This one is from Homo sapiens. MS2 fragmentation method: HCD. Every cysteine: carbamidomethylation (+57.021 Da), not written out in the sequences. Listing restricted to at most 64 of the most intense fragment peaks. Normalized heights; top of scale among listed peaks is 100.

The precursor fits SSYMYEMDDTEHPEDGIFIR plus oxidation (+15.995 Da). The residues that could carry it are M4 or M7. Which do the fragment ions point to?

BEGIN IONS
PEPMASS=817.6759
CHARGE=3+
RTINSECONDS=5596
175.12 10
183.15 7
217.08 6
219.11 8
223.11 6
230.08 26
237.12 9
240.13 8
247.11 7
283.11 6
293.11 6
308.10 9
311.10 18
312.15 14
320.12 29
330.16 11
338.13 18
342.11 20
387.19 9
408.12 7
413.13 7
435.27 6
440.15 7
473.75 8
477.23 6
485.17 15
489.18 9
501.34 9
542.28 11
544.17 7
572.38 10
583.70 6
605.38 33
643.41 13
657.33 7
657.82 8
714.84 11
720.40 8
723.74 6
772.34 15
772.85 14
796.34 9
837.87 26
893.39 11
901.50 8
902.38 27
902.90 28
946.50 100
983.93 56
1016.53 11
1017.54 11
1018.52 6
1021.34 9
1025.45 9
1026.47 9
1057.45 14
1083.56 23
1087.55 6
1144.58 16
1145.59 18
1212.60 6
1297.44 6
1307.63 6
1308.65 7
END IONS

The answer is M4, corresponding to SSYM(+15.99)YEMDDTEHPEDGIFIR. Take b4 at 485.17, y14^2 at 837.87 and y16^2 at 983.93: this evidence fits M4 and not M7.

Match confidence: 0.99
Marked peaks:
946.50  y8
983.93  y16^2
605.38  y5
320.12  b3-H2O
837.87  y14^2
1083.56  y9
311.10  int. YM(+15.99)
338.13  b3
485.17  b4
1057.45  y17^2
714.84  y12^2
893.39  y15-H2O^2
542.28  y9^2
175.12  y1
796.34  precursor-CH4SO^3
720.40  y6
657.82  y11^2 isotope
473.75  y8^2
657.33  y11^2
440.15  int. M(+15.99)YE
283.11  int. YM(+15.99)-CO
435.27  y3
217.08  int. DT
1212.60  y10
293.11  int. YE